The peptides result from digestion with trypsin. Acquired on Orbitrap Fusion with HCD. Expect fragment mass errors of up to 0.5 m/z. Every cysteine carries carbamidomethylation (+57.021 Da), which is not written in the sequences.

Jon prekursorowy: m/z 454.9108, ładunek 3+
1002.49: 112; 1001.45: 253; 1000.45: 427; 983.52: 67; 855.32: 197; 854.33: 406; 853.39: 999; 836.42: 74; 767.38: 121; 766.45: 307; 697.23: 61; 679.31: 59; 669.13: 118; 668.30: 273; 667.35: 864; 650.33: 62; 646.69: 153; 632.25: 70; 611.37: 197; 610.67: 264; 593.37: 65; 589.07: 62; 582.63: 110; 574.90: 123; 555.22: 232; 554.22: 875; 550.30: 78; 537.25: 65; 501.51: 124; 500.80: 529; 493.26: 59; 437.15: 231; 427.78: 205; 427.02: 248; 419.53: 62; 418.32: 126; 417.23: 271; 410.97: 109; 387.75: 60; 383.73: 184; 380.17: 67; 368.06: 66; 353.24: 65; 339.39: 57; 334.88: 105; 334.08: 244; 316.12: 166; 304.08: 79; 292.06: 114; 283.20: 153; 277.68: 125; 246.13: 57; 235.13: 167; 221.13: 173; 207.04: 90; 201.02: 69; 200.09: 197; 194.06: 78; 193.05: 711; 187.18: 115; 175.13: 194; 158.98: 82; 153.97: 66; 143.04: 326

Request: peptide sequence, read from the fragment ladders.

Converting the precursor at m/z 454.9108 (3+) to neutral mass gives 1361.711 Da.

The y ladder begins at 19.018 (water plus a proton) and is read from the C-terminus:
y1 175.13: +156.11 = R
y2 304.08: +128.95 = E
y3 417.23: +113.15 = L/I
y4 554.22: +136.99 = H
y5 667.35: +113.13 = L/I
y6 766.45: +99.10 = V
y7 853.39: +86.94 = S
y8 1000.45: +147.06 = F
Beyond the last y ion, up to the whole peptide (MH+): 362.27 = unidentified residues

Starting from a proton (1.007), the b series reads from the N-terminus:
b2 143.04: +142.03 = a mass that would fit A + A
b3 200.09: +57.05 = G

b 200.09 plus y 1000.45 differs from the neutral mass plus two protons by 163.19 = Y

From these steps alone: {142.03}GYFSVLHLER. Mass does not tell L from I, so L stands for either.

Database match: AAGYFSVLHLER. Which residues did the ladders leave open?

Gap 142.03 -> AA (142.074)
The whole peptide comes to 1361.709 Da, against 1361.711 measured.

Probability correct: 99%
Peak assignments: 853.39 = y7 | 554.22 = y4 | 667.35 = y5 | 500.80 = y8^2 | 1000.45 = y8 | 854.33 = y7 iso1 | 143.04 = b2 | 766.45 = y6 | 668.30 = y5 iso1 | 417.23 = y3 | 610.67 = y10^2 | 1001.45 = y8 iso1 | 555.22 = y4 iso1 | 200.09 = b3 | 175.13 = y1 | 383.73 = y6^2 | 646.69 = y11^2 | 277.68 = y4^2 | 767.38 = y6 iso1 | 582.63 = y9^2 | 304.08 = y2 | 836.42 = y7-17 | 983.52 = y8-17 | 537.25 = y4-17 | 650.33 = y5-17